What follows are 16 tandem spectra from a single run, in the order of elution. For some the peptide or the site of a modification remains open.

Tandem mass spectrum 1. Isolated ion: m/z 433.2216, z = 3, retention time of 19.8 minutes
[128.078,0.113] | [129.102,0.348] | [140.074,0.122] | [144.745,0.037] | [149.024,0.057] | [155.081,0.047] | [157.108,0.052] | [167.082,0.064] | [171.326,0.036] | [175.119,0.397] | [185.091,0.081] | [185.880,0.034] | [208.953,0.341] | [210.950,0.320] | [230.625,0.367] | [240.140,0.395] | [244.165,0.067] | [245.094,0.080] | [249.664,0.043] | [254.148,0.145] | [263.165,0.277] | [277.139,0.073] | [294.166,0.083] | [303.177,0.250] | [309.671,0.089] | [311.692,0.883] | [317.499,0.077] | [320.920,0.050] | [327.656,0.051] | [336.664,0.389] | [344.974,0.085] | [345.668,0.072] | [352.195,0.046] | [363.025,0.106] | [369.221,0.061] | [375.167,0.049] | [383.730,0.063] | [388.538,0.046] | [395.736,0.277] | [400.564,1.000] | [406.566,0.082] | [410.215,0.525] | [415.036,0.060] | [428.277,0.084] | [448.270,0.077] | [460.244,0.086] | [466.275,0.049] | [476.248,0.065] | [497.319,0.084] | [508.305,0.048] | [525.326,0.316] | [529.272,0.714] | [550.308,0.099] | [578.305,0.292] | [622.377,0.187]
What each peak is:
175.119 → y1 +R
428.277 → y3 +PR
525.326 → y4 +P
263.165 → y4^2+
622.377 → y5 +P
311.692 → y5^2+
395.736 → y7^2+ +PA
157.108 → y1-H2O
508.305 → y4-NH3
303.177 → y5-NH3^2+
410.215 → b4-H3PO4
578.305 → b6-H3PO4
400.564 → p-H3PO4^3+
167.082 → internal SP-H2O
185.091 → internal SP
Top hit: RSPS[Phospho]PAPPPRR
Match confidence: 80%
Lower-ranked matches: RS[Phospho]PSPAPPPRR (prob. 20%)
The peaks do not settle the modification site.
Species: Homo sapiens

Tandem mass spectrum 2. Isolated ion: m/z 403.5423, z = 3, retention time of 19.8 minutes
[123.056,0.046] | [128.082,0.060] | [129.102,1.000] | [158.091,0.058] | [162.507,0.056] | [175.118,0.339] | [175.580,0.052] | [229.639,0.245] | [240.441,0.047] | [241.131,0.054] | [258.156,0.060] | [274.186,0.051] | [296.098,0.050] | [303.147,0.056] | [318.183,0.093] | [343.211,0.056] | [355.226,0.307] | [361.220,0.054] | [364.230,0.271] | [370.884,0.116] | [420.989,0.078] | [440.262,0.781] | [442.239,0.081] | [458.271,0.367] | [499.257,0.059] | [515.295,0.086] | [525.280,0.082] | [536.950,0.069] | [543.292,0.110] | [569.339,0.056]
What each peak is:
175.118 → y1 +R
274.186 → y2 +V
361.220 → y3 +S
458.271 → y4 +P
229.639 → y4^2+
258.156 → b2 +RT
442.239 → b4 +PS
158.091 → y1-NH3
343.211 → y3-H2O
440.262 → y4-H2O
569.339 → y5-NH3
241.131 → b2-NH3
525.280 → b5-H3PO4
370.884 → p-H3PO4^3+
Top hit: RTPST[Phospho]KPSVR
Match confidence: 75%
Lower-ranked matches: RTPS[Phospho]TKPSVR (prob. 15%); RT[Phospho]PSTKPSVR (prob. 5%)
The peaks do not settle the modification site.
Species: Homo sapiens

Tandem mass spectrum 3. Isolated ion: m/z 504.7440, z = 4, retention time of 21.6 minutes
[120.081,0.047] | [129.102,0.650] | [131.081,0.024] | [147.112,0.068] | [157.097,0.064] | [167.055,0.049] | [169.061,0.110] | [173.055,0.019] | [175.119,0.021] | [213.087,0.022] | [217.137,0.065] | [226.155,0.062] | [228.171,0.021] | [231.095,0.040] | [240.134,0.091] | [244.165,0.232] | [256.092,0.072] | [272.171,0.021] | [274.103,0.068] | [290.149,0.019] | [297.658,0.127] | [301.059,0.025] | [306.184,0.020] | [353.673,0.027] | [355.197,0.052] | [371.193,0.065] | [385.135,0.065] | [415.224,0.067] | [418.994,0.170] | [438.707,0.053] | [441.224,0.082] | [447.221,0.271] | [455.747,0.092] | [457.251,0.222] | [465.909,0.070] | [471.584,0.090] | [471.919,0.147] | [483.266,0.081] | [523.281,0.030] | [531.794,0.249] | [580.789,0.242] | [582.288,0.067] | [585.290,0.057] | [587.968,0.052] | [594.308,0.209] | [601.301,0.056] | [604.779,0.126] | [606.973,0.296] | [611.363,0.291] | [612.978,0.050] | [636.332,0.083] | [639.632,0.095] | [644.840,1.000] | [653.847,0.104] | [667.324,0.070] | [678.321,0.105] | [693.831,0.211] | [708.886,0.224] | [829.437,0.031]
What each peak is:
147.112 → y1 +K
611.363 → y5
306.184 → y5^2+
580.789 → y9^2+
693.831 → y11^2+ +PE
582.288 → y14^3+ +TEK
639.632 → y16^3+ +GD
157.097 → b2 +VG
483.266 → y8-H3PO4^2+
531.794 → y9-H3PO4^2+
644.840 → y11-H3PO4^2+
708.886 → y12-H3PO4^2+
129.102 → a2
173.055 → internal GD
213.087 → internal TE-H2O
226.155 → internal KP
231.095 → internal TE
256.092 → internal GDT-H2O
274.103 → internal GDT
355.197 → internal EKP
Top hit: VGDTEKPEPERS[Phospho]PPNRK
Match confidence: 99%
Mods: phosphorylation on S12; Intensity explained: 50%; Species: Homo sapiens

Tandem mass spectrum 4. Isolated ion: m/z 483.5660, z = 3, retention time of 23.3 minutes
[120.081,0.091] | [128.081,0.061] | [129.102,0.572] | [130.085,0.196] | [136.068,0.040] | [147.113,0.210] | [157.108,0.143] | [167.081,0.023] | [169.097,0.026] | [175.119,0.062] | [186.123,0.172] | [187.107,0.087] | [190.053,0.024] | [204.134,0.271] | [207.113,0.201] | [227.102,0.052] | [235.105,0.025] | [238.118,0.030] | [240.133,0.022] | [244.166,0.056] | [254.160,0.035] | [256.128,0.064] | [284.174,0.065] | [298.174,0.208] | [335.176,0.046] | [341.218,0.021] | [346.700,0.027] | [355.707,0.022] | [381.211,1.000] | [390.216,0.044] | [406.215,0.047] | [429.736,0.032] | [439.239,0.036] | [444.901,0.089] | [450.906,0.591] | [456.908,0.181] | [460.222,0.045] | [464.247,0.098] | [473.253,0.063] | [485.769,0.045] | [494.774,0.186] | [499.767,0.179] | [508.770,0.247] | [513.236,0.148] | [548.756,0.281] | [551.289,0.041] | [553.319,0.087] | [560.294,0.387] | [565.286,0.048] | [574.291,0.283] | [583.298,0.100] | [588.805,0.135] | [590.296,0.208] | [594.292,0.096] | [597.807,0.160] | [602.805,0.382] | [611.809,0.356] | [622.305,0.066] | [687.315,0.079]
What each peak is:
147.113 → y1 +K
204.134 → y2 +G
335.176 → y3 +M
406.215 → y4 +A
590.296 → y6 +PS
254.160 → b2 +RP
439.239 → b5 +AGG
298.174 → b6^2+ +R
346.700 → b7^2+ +P
129.102 → y1-H2O
130.085 → y1-NH3
186.123 → y2-H2O
187.107 → y2-NH3
238.118 → y5-H2O^2+
597.807 → y13-H3PO4^2+
381.211 → b8-H3PO4^2+
429.736 → b9-H3PO4^2+
473.253 → b10-H3PO4^2+
513.236 → b10-H2O^2+
508.770 → b11-H3PO4^2+
548.756 → b11-H2O^2+
574.291 → b12-H3PO4^2+
602.805 → b13-H3PO4^2+
450.906 → p-H3PO4^3+
169.097 → internal PA
256.128 → internal PSA
Top hit: RPAGGRPS[Phospho]PSAMGK
Match confidence: 99%
Mods: phosphorylation on S8; Intensity explained: 63%; Species: Homo sapiens

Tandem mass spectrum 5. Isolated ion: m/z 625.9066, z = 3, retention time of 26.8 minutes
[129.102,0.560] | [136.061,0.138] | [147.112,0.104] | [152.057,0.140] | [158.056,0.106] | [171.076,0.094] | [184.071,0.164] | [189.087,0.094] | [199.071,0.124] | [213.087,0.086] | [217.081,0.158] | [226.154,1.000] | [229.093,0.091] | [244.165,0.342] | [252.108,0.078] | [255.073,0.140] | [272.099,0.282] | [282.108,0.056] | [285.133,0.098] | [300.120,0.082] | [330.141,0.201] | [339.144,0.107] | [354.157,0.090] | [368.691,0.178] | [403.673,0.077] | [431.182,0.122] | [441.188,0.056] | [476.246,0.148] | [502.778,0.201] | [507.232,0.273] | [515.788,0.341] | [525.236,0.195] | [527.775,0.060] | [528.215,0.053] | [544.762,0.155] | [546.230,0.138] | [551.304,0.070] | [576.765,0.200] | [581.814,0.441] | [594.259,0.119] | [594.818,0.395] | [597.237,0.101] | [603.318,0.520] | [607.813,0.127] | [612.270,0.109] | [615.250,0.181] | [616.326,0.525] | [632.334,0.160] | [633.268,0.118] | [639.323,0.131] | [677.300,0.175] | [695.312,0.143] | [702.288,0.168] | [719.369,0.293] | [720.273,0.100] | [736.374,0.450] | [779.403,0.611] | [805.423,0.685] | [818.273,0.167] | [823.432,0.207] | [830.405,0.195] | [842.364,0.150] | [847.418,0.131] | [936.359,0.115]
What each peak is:
330.141 → y3 +HSS
818.273 → y7
252.108 → b3 +GGH
339.144 → b4 +S
525.236 → b6 +SV
612.270 → b7 +S
842.364 → b9 +TE
546.230 → y5-H3PO4
633.268 → y6-H3PO4
936.359 → y9-H3PO4
507.232 → b6-H2O
594.259 → b7-H2O
695.312 → b8-H2O
Top hit: GGHSSVSTESESSS[Phospho]FHSS
Match confidence: 55%
Lower-ranked matches: GGHSSVSTESESS[Phospho]SFHSS (prob. 15%); GGHSSVSTESES[Phospho]SSFHSS (prob. 15%)
The peaks do not settle the modification site.
Species: Homo sapiens

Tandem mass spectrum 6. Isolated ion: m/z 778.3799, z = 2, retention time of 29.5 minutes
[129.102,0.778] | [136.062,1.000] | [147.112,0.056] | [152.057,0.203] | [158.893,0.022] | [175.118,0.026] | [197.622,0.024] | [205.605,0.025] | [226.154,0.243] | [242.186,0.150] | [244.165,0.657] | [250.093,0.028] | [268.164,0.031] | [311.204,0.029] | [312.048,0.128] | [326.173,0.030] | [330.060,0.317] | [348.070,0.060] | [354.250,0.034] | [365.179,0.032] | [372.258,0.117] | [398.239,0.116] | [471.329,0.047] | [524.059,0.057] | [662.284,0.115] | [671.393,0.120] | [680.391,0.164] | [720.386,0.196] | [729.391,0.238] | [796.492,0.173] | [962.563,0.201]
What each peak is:
147.112 → y1 +K
244.165 → y2 +P
372.258 → y3 +K
471.329 → y4 +V
796.492 → y7 +PEV
242.186 → b2 +IK
129.102 → y1-H2O
226.154 → y2-H2O
354.250 → y3-H2O
962.563 → y9-H3PO4
311.204 → b3-H2O
398.239 → b4-H3PO4
662.284 → b6-H3PO4
729.391 → p-H3PO4^2+
326.173 → internal PEV
Top hit: IKSS[Phospho]PS[Phospho]PEVVKPK
Match confidence: 50%
Lower-ranked matches: IKS[Phospho]SPS[Phospho]PEVVKPK (prob. 50%)
The peaks do not settle the modification site.
Species: Homo sapiens

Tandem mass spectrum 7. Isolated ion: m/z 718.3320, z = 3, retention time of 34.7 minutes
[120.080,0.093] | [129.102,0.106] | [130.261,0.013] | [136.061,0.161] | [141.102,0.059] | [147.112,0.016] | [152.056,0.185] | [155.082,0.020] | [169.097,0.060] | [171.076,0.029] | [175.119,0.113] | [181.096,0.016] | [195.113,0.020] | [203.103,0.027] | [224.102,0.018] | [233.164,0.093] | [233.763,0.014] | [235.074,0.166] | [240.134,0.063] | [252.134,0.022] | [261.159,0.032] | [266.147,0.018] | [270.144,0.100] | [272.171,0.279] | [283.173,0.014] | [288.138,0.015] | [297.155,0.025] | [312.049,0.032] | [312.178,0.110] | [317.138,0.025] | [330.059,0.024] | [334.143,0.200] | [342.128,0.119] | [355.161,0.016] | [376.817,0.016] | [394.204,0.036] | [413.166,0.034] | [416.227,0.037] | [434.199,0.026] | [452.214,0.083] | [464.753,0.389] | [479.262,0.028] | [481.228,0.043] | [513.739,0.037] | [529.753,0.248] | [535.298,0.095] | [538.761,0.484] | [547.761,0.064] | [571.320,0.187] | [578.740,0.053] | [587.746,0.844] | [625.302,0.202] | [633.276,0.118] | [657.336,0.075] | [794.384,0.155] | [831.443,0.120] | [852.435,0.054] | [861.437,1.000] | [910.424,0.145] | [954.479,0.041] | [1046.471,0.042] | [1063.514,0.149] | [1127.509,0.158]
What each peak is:
175.119 → y1 +R
272.171 → y2 +P
633.276 → y5 +PPS[Phospho]
317.138 → y5^2+
513.739 → y9^2+
910.424 → y17^2+
235.074 → b2 +M[Oxidation]S
334.143 → b3 +V
1127.509 → b11
535.298 → y5-H3PO4
831.443 → y8-H3PO4
416.227 → y8-H3PO4^2+
464.753 → y9-H3PO4^2+
861.437 → y17-H3PO4^2+
954.479 → y19-H3PO4^2+
171.076 → b2-CH4SO
270.144 → b3-CH4SO
1063.514 → b11-CH4SO
141.102 → internal PA-CO
155.082 → internal PG
169.097 → internal PA
195.113 → internal PP
297.155 → internal PAQ
355.161 → internal PAGE
394.204 → internal PPAQ
413.166 → internal GEEP
Top hit: M[Oxidation]SVPGRPAGEEPPAQPPS[Phospho]PR
Match confidence: 90%
Mods: oxidation on M1 and phosphorylation on S18; Intensity explained: 48%; Species: Homo sapiens

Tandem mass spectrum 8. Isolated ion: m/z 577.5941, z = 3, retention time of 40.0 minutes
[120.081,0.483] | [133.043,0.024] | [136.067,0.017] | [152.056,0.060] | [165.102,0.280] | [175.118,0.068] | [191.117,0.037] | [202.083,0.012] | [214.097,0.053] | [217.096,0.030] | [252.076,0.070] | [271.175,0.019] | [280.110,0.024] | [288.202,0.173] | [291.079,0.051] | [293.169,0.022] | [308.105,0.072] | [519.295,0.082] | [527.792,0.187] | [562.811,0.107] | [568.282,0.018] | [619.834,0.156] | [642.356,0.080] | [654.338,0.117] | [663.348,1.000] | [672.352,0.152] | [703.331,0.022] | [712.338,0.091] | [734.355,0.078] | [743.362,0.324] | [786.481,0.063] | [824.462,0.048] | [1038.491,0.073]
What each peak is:
175.118 → y1 +R
288.202 → y2 +L
293.169 → y5^2+ +PAE
642.356 → y6 +G
568.282 → y10^2+
712.338 → y13^2+ +SNS
308.105 → b2 +FC[Carbamidomethyl]
271.175 → y2-NH3
824.462 → y8-H3PO4
519.295 → y10-H3PO4^2+
562.811 → y11-H3PO4^2+
619.834 → y12-H3PO4^2+
663.348 → y13-H3PO4^2+
703.331 → y13-H2O^2+
743.362 → y14-H3PO4^2+
280.110 → a2
202.083 → internal SN
120.081 → imm. F
133.043 → imm. C(cam)
Top hit: FC[Carbamidomethyl]SNSGRLS[Phospho]GPAELR
Match confidence: 99%
Mods: carbamidomethylation on C2 and phosphorylation on S9; Intensity explained: 69%; Species: Homo sapiens

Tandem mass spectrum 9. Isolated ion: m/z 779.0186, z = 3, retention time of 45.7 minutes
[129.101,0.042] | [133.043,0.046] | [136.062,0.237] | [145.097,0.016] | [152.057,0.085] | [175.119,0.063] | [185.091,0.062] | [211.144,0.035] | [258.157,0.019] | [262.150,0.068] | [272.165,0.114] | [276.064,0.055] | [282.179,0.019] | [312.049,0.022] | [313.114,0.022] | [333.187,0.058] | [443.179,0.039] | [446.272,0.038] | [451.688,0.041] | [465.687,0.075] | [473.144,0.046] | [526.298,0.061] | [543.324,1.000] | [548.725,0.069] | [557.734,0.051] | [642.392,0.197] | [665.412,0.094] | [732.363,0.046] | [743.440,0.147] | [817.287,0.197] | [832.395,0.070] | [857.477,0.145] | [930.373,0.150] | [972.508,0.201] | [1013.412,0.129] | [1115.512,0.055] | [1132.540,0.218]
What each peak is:
175.119 → y1 +R
262.150 → y2 +S
333.187 → y3 +A
446.272 → y4 +L
543.324 → y5 +P
272.165 → y5^2+
642.392 → y6 +V
743.440 → y7 +T
857.477 → y8 +N
972.508 → y9 +D
1132.540 → y10 +C[Carbamidomethyl]
258.157 → b2 +TR
817.287 → b6
930.373 → b7 +L
465.687 → b7^2+
526.298 → y5-NH3
1115.512 → y10-NH3
832.395 → b7-H3PO4
1013.412 → b8-H2O
557.734 → b9-H2O^2+
211.144 → internal PL
276.064 → internal C[Carbamidomethyl]D
282.179 → internal PLA
133.043 → imm. C(cam)
Top hit: TRS[Phospho]YDNLTTAC[Carbamidomethyl]DNTVPLASR
Match confidence: 80%
Lower-ranked matches: TRSY[Phospho]DNLTTAC[Carbamidomethyl]DNTVPLASR (prob. 15%)
The peaks do not settle the modification site.
Species: Homo sapiens

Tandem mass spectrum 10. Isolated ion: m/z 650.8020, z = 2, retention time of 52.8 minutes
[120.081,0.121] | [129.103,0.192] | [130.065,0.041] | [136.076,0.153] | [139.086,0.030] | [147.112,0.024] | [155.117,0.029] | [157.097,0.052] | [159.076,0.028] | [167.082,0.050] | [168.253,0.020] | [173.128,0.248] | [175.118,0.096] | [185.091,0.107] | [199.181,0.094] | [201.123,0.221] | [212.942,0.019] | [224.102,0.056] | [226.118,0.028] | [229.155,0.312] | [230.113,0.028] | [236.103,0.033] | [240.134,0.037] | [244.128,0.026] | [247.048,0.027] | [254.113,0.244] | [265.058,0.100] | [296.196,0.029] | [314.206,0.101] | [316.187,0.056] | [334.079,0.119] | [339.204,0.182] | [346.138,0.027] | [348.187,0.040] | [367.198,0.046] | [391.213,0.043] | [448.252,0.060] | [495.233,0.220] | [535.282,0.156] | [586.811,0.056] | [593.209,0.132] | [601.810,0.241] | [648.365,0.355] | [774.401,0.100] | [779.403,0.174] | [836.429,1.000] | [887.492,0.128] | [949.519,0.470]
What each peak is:
175.118 → y1 +R
448.252 → y4 +TAT
535.282 → y5 +S
648.365 → y6 +L
779.403 → y7 +M
836.429 → y8 +G
949.519 → y9 +L
265.058 → b2 +S[Phospho]P
167.082 → b2-H3PO4
247.048 → b2-H2O
254.113 → b3-H3PO4
334.079 → b3-H2O
367.198 → b4-H3PO4
601.810 → p-H3PO4^2+
157.097 → internal PS-CO
173.128 → internal SL-CO
185.091 → internal PS
201.123 → internal SL
Top hit: S[Phospho]PSLGMLSTATR
Match confidence: 95%
Mods: phosphorylation on S1; Intensity explained: 61%; Species: Homo sapiens

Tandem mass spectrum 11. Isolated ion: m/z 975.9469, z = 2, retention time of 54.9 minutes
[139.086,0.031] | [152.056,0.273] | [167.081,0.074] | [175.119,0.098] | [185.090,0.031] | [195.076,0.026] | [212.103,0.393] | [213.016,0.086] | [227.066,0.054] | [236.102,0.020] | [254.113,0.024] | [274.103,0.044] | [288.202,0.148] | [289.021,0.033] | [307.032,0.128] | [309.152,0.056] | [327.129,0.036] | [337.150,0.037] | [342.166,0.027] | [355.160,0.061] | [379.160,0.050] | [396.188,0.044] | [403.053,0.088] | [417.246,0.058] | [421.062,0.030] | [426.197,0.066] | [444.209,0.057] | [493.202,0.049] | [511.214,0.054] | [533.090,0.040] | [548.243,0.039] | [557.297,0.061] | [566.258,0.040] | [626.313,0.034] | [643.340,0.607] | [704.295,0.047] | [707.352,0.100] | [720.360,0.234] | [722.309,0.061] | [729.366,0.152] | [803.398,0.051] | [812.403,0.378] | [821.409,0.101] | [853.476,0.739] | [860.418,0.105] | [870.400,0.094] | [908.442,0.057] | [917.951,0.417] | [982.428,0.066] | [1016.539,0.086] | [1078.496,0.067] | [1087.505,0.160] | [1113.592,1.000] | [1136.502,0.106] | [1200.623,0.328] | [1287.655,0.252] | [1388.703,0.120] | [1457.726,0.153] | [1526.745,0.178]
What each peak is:
175.119 → y1 +R
288.202 → y2 +I
417.246 → y3 +E
643.340 → y5 +PE
853.476 → y7 +PL
1016.539 → y8 +Y
1113.592 → y9 +P
557.297 → y9^2+
1200.623 → y10 +S
1287.655 → y11 +S
1388.703 → y12 +T
870.400 → y15^2+ +PSS[Phospho]
212.103 → b2 +PN
309.152 → b3 +P
396.188 → b4 +S
626.313 → y5-NH3
1457.726 → y13-H3PO4
729.366 → y13-H3PO4^2+
821.409 → y15-H3PO4^2+
195.076 → b2-NH3
379.160 → b4-NH3
566.258 → b6-H3PO4
167.081 → internal PS-H2O
185.090 → internal PS
Top hit: PNPSS[Phospho]TSSPYPLPEEIR
Match confidence: 95%
Mods: phosphorylation on S5; Intensity explained: 59%; Species: Homo sapiens

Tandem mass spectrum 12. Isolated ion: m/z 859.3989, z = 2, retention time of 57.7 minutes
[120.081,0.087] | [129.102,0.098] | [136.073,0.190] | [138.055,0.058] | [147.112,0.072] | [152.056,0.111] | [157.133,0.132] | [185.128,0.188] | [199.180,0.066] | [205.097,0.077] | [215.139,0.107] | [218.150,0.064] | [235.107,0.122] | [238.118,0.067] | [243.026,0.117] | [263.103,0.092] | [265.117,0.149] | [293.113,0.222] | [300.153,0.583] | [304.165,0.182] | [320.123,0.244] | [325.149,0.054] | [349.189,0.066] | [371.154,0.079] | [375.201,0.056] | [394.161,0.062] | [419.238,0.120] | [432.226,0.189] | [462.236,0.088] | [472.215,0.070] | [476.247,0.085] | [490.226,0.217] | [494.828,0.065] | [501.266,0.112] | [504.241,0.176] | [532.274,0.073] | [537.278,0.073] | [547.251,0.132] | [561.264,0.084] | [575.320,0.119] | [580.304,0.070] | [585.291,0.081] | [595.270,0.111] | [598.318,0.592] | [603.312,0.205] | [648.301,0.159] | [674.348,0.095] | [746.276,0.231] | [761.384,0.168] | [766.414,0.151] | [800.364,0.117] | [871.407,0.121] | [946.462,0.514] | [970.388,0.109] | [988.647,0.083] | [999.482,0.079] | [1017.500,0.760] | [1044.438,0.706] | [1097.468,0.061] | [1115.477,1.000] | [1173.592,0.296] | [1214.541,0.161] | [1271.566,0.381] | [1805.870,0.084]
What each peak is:
147.112 → y1 +K
218.150 → y2 +A
349.189 → y3 +M
746.276 → y6 +TDT[Phospho]
1044.438 → y9 +GQL
1115.477 → y10 +A
1214.541 → y11 +V
1271.566 → y12 +G
185.128 → b2 +LA
300.153 → b3 +D
504.241 → b5 +FG
603.312 → b6 +V
674.348 → b7 +A
129.102 → y1-H2O
432.226 → y4-H3PO4
547.251 → y5-H3PO4
648.301 → y6-H3PO4
761.384 → y7-H3PO4
970.388 → y8-NH3
946.462 → y9-H3PO4
1017.500 → y10-H3PO4
1097.468 → y10-H2O
1173.592 → y12-H3PO4
157.133 → a2
476.247 → a5
575.320 → a6
205.097 → internal FG
215.139 → internal LT
235.107 → internal DF-CO
263.103 → internal DF
304.165 → internal FGV
320.123 → internal DFG
375.201 → internal FGVA
120.081 → imm. F
Top hit: LADFGVAGQLTDT[Phospho]MAK
Match confidence: 98%
Mods: phosphorylation on T13; Intensity explained: 68%

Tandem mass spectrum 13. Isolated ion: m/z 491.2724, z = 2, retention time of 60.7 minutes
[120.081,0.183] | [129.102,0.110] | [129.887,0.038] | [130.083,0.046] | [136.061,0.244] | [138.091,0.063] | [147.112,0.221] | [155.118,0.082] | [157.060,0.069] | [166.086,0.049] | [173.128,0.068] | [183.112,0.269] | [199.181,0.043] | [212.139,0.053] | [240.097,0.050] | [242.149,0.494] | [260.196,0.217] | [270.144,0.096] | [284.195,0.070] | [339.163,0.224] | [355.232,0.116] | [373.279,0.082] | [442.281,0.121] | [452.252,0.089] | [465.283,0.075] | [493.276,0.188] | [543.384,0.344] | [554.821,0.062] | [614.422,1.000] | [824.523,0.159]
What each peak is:
147.112 → y1 +K
260.196 → y2 +L
373.279 → y3 +L
543.384 → y5 +GL
614.422 → y6 +A
129.102 → y1-H2O
157.060 → b2-H3PO4
270.144 → b3-H3PO4
442.281 → p-H3PO4^2+
242.149 → internal IAG
284.195 → internal GLL
355.232 → internal IAGL
Top hit: SS[Phospho]IAGLLLK
Match confidence: 55%
Lower-ranked matches: S[Phospho]SIAGLLLK (prob. 45%)
The peaks do not settle the modification site.
Species: Homo sapiens

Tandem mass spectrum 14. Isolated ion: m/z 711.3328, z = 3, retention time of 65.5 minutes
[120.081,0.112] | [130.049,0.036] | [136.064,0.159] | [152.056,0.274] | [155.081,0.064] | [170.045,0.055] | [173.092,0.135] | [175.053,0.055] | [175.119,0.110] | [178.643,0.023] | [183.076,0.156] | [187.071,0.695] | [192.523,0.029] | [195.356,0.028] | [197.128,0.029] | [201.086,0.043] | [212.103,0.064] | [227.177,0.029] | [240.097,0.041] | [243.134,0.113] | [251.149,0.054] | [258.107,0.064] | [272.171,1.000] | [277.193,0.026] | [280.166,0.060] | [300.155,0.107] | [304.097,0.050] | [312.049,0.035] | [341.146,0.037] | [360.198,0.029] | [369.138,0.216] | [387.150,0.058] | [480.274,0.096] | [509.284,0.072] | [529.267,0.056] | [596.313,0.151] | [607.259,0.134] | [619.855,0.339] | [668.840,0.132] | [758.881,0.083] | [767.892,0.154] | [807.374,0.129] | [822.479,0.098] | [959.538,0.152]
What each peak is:
175.119 → y1 +R
272.171 → y2 +P
607.259 → y5 +PGT[Phospho]
807.374 → y7 +LS
529.267 → y9^2+ +HL
201.086 → b2 +EA
258.107 → b3 +G
387.150 → b4 +E
509.284 → y5-H3PO4
596.313 → y6-H3PO4
822.479 → y8-H3PO4
959.538 → y9-H3PO4
480.274 → y9-H3PO4^2+
668.840 → y12-H3PO4^2+
767.892 → y14-H3PO4^2+
183.076 → b2-H2O
240.097 → b3-H2O
369.138 → b4-H2O
173.092 → a2
155.081 → internal PG
187.071 → internal GE
227.177 → internal LL
243.134 → internal EL
251.149 → internal LH
300.155 → internal GEL
Top hit: EAGELPTS[Phospho]PLHLLSPGT[Phospho]PR
Match confidence: 98%
Mods: phosphorylation on S8 and phosphorylation on T17; Intensity explained: 73%; Species: Homo sapiens

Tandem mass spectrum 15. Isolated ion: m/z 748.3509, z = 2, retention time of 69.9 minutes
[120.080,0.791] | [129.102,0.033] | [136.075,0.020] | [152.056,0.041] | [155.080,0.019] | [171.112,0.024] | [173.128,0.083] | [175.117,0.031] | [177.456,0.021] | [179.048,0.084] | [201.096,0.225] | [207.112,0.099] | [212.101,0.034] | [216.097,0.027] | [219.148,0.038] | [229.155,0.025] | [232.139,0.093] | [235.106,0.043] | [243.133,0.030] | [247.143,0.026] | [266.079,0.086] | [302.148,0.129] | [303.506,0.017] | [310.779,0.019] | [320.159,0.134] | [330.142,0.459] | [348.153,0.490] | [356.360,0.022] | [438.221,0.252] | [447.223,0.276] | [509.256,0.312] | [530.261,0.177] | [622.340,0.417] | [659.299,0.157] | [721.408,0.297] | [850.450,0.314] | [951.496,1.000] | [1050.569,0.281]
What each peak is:
175.117 → y1 +R
232.139 → y2 +G
348.153 → b3 +[Acetyl]-ASF
447.223 → b4 +V
438.221 → y4-H3PO4
509.256 → y5-H3PO4
622.340 → y6-H3PO4
721.408 → y7-H3PO4
850.450 → y8-H3PO4
951.496 → y9-H3PO4
1050.569 → y10-H3PO4
330.142 → b3-H2O
530.261 → b5-H2O
659.299 → b6-H2O
320.159 → a3
207.112 → internal SF-CO
219.148 → internal FV-CO
235.106 → internal SF
247.143 → internal FV
120.080 → imm. F
Top hit: [Acetyl]-ASFVTEVLAHS[Phospho]GR
Match confidence: 99%
Mods: acetylation on the N-terminus and phosphorylation on S11; Intensity explained: 86%; Species: Homo sapiens

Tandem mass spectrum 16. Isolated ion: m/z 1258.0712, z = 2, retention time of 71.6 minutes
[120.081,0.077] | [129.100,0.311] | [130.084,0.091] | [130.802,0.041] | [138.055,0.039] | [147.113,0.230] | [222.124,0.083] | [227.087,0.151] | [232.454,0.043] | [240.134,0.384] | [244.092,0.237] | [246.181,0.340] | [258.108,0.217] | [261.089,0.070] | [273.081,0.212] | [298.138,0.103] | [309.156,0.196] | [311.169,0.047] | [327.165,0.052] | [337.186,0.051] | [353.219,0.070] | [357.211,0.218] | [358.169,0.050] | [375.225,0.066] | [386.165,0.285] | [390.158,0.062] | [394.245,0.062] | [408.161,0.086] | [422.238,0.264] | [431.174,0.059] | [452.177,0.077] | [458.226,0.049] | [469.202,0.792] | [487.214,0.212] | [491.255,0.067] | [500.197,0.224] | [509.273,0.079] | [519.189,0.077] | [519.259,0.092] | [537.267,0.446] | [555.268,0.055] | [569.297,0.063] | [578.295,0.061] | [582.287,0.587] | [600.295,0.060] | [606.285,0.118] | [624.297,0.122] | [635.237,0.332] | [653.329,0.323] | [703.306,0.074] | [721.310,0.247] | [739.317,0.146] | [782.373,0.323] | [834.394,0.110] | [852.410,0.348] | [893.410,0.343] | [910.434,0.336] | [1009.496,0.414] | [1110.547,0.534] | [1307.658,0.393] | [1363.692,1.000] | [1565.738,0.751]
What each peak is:
147.113 → y1 +K
246.181 → y2 +V
375.225 → y3 +E
653.329 → y5 +FM
782.373 → y6 +E
910.434 → y7 +Q
1009.496 → y8 +V
1110.547 → y9 +T
1363.692 → y12 +GPV
1565.738 → y14 +SD
240.134 → b2 +[Gln->pyro-Glu]-QK
327.165 → b3 +S
555.268 → b5 +LD
703.306 → b13^2+
129.100 → y1-H2O
130.084 → y1-NH3
357.211 → y3-H2O
893.410 → y7-NH3
222.124 → b2-H2O
309.156 → b3-H2O
422.238 → b4-H2O
537.267 → b5-H2O
624.297 → b6-H3PO4
739.317 → b7-H3PO4
852.410 → b8-H3PO4
258.108 → internal QE
261.089 → internal ME
408.161 → internal EFM
431.174 → internal DLSD
458.226 → internal TVQE
120.081 → imm. F
Top hit: [Gln->pyro-Glu]-QKSLDS[Phospho]DLSDGPVTVQEFMEVK
Match confidence: 60%
Lower-ranked matches: [Gln->pyro-Glu]-QKS[Phospho]LDSDLSDGPVTVQEFMEVK (prob. 40%)
The peaks do not settle the modification site.
Species: Homo sapiens

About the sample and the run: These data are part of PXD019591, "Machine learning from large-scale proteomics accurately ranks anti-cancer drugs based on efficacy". Taxonomy: Homo sapiens. Sample conditions: material: cancer cell line. The proteins were cleaved with trypsin. MS/MS acquired on Q Exactive Plus.